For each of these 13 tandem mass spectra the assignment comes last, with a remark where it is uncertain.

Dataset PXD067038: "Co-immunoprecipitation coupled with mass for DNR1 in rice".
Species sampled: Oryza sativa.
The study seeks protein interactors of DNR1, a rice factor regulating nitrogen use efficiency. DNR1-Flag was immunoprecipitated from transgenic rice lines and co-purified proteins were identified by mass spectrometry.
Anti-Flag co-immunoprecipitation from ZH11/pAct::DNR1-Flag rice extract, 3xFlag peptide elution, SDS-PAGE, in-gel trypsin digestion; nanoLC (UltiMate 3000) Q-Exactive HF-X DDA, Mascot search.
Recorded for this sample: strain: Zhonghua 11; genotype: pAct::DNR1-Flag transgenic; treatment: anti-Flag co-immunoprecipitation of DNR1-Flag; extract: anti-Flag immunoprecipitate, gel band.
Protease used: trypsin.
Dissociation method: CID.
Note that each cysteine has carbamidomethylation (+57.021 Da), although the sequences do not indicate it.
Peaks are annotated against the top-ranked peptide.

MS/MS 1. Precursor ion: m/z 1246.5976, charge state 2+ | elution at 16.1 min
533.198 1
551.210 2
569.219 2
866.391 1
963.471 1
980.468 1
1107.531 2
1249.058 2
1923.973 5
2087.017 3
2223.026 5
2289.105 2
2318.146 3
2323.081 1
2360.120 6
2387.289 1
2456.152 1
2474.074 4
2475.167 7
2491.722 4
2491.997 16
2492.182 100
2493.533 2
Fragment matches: none made
Best match: unassigned

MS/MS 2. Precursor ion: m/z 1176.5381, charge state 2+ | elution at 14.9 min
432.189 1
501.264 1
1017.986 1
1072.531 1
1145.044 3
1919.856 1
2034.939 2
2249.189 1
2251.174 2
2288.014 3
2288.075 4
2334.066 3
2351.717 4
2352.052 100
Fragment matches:
y5	501.264
y11	1072.531
y20	2034.939
y20++	1017.986
b4	432.189
Best match: M[Oxidation]GINLIM[Oxidation]MSAGELESGNAGEPAK (doubtful); else M[Oxidation]GINLIMM[Oxidation]SAGELESGNAGEPAK (doubtful)

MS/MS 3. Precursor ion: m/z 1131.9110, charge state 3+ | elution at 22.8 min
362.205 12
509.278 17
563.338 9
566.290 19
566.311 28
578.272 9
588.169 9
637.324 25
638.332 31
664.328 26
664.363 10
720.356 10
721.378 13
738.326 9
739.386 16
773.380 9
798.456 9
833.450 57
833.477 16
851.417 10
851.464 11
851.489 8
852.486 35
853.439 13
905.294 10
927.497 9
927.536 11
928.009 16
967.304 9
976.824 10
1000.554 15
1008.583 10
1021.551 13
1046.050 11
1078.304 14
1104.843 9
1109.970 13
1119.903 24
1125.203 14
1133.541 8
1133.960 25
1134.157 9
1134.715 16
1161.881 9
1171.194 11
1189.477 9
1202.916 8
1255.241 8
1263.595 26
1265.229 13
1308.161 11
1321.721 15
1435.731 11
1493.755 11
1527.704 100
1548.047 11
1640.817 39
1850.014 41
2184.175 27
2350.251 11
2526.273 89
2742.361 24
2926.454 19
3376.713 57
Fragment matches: none made
Best match: unassigned

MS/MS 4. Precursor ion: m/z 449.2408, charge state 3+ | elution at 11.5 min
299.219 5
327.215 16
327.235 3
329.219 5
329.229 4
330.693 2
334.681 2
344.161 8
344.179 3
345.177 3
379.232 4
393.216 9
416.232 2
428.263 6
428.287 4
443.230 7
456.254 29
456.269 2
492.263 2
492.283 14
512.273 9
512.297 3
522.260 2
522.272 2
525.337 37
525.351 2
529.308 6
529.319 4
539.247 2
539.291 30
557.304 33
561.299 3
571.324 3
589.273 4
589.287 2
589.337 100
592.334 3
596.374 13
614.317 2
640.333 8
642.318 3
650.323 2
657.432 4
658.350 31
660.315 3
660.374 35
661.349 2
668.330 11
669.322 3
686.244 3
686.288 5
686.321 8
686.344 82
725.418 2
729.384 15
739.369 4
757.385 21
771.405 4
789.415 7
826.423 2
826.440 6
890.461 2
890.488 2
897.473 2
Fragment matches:
y3 +M[Oxidation]VK	393.216
y4 +V	492.283
y5 +P	589.337
y6 +A	660.374
y6++	330.693
y7 +E	789.415
y8 +T	890.461
b3 +RAV	327.215
b4 +E	456.254
b5 +T	557.304
b6 +E	686.344
b7 +A	757.385
y3-CH4SO	329.219
y4-CH4SO	428.287
y5-CH4SO	525.337
y6-CH4SO	596.374
y7-CH4SO	725.418
y7-H2O	771.405
b5-H2O	539.291
b6-H2O	668.330
b6-NH3	669.322
b7-H2O	739.369
a3	299.219
a4	428.263
a5	529.308
a6	658.350
a7	729.384
internal PVM[Oxidation]	344.161
internal PVM[Oxidation]V	443.230
Best match: RAVETEAPVM[Oxidation]VK (confident)
Protein: Os01g0178000 protein (P0509B06.2-1, A2ZPW5); Residues: 10-21

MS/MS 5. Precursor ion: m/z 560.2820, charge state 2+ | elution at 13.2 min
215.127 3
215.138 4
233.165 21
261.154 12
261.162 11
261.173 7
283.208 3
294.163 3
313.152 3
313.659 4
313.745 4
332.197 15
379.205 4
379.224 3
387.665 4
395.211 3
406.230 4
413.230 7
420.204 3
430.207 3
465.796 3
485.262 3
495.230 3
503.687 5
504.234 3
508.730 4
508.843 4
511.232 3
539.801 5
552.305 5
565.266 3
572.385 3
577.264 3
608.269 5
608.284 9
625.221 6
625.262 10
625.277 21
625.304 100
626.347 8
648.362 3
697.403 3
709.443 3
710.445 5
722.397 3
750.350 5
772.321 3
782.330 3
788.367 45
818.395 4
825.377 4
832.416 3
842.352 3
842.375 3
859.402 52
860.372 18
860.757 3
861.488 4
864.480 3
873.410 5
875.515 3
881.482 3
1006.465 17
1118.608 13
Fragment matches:
y3 +THR	413.230
y5 +PD	625.304
y5++	313.152
y6 +Y	788.367
y7 +A	859.402
y7++	430.207
y8 +F	1006.465
b2 +LF	261.162
b3 +A	332.197
y3-H2O	395.211
y4-NH3	511.232
y5-NH3	608.284
y7-NH3	842.375
y8-NH3++	495.230
a2	233.165
Best match: LFAYPDTHR (leaning)

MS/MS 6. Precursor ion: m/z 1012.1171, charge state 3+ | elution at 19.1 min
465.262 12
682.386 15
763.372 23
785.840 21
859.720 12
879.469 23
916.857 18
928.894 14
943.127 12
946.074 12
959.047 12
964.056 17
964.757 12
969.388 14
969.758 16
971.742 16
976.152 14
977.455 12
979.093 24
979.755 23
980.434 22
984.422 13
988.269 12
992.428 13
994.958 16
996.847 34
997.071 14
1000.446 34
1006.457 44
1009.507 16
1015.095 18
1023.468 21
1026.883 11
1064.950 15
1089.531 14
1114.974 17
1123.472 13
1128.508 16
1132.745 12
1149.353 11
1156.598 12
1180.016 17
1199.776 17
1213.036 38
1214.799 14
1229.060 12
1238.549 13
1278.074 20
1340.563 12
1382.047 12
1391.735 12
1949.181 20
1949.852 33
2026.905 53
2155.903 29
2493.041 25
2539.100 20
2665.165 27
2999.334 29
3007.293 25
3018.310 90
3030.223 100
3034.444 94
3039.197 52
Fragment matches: none made
Best match: unknown

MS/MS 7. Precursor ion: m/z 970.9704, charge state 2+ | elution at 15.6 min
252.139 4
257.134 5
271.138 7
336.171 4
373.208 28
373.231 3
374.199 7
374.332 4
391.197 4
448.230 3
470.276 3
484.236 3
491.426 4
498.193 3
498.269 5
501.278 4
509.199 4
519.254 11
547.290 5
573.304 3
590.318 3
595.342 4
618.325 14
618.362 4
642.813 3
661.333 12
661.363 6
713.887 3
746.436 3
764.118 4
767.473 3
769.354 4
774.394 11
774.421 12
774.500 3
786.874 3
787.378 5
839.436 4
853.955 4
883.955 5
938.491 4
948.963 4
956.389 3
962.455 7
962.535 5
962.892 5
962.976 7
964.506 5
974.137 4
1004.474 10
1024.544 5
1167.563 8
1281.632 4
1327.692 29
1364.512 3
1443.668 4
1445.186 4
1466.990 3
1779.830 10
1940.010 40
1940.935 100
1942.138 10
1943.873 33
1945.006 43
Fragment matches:
y3 +PEK	373.208
y8	1004.474
y9 +Y	1167.563
y11 +YI	1443.668
b3 +NGV	271.138
b5 +VQ	498.269
b6 +Y	661.333
b7 +I	774.421
y4-NH3	484.236
a5	470.276
precursor-NH3++	962.455
Best match: NGVVQYIYNNQFQPEK (tentative)

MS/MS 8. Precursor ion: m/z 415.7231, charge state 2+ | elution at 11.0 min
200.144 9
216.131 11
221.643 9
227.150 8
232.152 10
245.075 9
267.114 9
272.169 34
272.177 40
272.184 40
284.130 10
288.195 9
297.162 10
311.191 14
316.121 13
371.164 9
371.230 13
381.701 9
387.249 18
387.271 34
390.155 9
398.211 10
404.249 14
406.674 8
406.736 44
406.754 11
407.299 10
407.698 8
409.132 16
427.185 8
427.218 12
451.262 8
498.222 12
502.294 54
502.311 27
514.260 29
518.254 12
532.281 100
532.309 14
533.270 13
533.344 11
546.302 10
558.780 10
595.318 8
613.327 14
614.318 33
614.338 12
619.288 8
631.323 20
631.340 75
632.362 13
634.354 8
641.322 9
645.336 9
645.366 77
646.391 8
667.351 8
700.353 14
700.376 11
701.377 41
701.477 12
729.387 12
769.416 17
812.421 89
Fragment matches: none made
Best match: no confident match

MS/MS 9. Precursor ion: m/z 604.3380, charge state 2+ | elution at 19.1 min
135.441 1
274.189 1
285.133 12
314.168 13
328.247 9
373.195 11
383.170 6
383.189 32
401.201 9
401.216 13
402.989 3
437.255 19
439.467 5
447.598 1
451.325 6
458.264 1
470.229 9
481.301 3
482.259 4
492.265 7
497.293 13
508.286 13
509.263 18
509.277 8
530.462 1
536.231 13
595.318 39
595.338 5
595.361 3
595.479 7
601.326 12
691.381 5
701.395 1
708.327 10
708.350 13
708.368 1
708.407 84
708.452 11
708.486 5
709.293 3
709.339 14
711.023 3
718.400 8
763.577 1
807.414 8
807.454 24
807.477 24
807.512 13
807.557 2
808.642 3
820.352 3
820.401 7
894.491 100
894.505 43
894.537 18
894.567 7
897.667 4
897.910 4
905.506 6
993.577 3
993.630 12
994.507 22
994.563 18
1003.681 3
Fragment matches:
y2 +VR	274.189
y3 +Y	437.255
y4 +A	508.286
y5 +S	595.318
y6 +L	708.407
y7 +V	807.477
y8 +S	894.505
y9 +V	993.577
y9++	497.293
b3 +DVV	314.168
b4 +S	401.201
y6-NH3	691.381
b4-H2O	383.189
b5-H2O	482.259
precursor-H2O++	595.338
Best match: DVVSVLSAYVR (confident)

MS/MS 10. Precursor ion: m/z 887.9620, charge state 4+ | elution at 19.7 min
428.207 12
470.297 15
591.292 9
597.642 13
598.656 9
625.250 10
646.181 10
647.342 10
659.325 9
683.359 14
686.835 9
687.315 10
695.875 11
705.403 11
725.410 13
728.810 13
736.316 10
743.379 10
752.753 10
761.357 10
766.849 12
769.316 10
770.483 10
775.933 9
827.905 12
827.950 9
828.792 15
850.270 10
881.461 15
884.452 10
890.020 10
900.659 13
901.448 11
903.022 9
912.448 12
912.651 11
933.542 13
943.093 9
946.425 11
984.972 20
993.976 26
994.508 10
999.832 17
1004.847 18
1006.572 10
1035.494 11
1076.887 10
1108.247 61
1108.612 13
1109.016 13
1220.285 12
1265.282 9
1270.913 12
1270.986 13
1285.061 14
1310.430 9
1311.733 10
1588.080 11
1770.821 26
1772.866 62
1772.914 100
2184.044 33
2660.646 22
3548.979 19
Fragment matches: none made
Best match: unassigned

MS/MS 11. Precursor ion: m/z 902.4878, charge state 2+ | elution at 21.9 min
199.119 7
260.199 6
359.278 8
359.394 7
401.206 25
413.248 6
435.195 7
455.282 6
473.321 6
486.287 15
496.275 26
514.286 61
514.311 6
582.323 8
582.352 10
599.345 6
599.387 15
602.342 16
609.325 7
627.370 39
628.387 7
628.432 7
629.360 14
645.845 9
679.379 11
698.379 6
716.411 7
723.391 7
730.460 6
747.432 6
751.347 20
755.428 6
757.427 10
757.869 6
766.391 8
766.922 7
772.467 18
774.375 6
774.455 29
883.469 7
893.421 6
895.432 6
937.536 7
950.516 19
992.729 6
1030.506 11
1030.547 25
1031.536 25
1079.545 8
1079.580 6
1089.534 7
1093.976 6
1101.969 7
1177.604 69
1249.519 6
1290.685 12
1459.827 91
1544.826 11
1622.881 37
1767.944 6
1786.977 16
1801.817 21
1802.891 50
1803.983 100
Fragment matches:
y2 +IK	260.199
y5 +ENV	602.342
y7 +GL	772.467
y9 +EE	1030.547
y10 +F	1177.604
y11 +I	1290.685
y11++	645.845
b4	401.206
b5 +L	514.286
b6 +I	627.370
b7 +F	774.455
b10 +EEG	1089.534
y7-NH3	755.428
b5-H2O	496.275
a5	486.287
internal LDLI	455.282
Best match: TALDLIFEEGLENVIK (fairly confident)
Protein: alanine--glyoxylate transaminase (Os08g0502700, Q6ZJZ3); Residues: 262-277

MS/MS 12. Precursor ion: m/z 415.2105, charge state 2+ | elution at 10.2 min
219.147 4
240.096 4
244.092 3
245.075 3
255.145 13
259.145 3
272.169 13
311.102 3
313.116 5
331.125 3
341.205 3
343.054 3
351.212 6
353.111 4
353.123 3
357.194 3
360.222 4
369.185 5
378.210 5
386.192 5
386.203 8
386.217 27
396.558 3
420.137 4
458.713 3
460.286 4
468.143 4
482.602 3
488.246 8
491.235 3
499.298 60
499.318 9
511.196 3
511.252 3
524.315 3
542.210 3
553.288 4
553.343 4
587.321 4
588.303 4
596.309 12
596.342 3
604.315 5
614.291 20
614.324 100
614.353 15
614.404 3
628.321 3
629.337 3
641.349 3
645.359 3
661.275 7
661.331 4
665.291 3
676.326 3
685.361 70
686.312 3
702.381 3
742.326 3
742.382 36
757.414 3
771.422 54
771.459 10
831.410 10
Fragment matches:
y2 +PR	272.169
y3 +N	386.217
y4 +L	499.298
y5 +D	614.324
y6 +A	685.361
y7 +G	742.382
b4	331.125
y2-NH3	255.145
y3-NH3	369.185
y5-H2O	596.309
b4-H2O	313.116
internal GAD	244.092
Best match: SGADLNPR (confident)

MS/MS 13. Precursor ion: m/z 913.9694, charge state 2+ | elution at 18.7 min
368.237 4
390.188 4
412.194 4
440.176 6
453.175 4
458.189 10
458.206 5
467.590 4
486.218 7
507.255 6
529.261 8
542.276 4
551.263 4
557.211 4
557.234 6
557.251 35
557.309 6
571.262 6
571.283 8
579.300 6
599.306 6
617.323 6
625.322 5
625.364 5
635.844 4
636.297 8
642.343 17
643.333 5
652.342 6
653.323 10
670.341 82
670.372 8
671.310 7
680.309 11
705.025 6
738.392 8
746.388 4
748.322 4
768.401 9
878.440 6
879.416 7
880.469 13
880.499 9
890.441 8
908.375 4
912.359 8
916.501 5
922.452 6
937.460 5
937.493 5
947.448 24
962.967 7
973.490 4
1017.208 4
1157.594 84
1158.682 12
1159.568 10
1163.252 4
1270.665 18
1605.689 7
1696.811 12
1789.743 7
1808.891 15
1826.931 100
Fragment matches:
y5	680.309
y7 +PL	890.441
y8 +G	947.448
y10 +PL	1157.594
y10++	579.300
y11 +L	1270.665
y11++	635.844
y16++	878.440
b5	458.189
b6 +V	557.251
b7 +L	670.341
b9 +PL	880.469
b10 +G	937.493
b5-H2O	440.176
b7-H2O	652.342
a6	529.261
a7	642.343
precursor	1826.931
Best match: AGAEEVLPLGPLNDFER (fairly confident)
Protein: Malate dehydrogenase (Os03g0773800, Q0DN55); Residues: 315-331